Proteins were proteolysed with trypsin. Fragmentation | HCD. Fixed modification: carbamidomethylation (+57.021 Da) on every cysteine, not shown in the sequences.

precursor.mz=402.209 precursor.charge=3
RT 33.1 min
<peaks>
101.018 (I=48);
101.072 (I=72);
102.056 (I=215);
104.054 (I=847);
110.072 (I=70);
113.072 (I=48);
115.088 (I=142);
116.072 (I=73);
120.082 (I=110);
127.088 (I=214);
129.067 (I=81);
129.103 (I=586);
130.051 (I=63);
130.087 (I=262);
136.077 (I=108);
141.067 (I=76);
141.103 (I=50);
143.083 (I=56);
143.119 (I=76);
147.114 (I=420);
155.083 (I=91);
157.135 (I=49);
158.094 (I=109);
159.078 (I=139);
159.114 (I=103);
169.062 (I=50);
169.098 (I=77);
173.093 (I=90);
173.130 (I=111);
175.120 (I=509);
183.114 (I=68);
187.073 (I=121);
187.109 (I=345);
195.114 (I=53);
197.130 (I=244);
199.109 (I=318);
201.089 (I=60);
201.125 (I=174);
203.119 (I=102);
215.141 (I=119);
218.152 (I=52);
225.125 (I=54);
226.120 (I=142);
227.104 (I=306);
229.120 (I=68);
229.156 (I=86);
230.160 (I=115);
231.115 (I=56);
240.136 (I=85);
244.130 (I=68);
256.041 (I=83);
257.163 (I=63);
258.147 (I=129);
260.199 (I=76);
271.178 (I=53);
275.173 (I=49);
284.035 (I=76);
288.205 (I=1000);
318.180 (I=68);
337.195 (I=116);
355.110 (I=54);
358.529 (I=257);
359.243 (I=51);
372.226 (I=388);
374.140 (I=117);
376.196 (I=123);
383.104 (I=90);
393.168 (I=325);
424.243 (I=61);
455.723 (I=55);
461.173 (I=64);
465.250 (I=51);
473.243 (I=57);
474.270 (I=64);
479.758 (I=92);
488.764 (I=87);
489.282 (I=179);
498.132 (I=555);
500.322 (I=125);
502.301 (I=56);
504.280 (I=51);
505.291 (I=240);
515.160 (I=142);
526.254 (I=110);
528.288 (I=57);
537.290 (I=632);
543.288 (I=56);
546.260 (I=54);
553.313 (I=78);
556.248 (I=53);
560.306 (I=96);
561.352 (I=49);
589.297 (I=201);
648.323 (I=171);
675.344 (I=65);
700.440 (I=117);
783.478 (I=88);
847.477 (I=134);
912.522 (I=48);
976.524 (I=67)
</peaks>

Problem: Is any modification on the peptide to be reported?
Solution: Yes, list oxidation on M4.

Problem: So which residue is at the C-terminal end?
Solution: K, lysine.

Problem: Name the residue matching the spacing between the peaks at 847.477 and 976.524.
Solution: With a residue mass of 129.043, glutamate (E) matches the gap of 129.047.

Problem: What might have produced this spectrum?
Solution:
  MPEM(+15.99)SIKPQK: 0.99

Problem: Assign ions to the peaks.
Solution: imm(M) 104.05, y(9)++ 537.29, y(1)-H2O 129.10, y(1) 147.11, y(3) 372.23, y(1)-NH3 130.09, y(9)+++ 358.53, y(9)-CH4SO++ 505.29, imm(E) 102.06, y(7) 847.48, y(2)-NH3 258.15, y(4) 500.32, internal PEM(+15.99) 374.14, y(6) 700.44, y(8)-H2O++ 479.76, y(7)-CH4SO 783.48, y(8)++ 488.76, imm(Q) 101.07, y(8) 976.52, internal PEM(+15.99)S 461.17, y(2)-H2O 257.16, y(7)++ 424.24, y(9)-H2O++ 528.29, y(2) 275.17, y(8)-CH4SO 912.52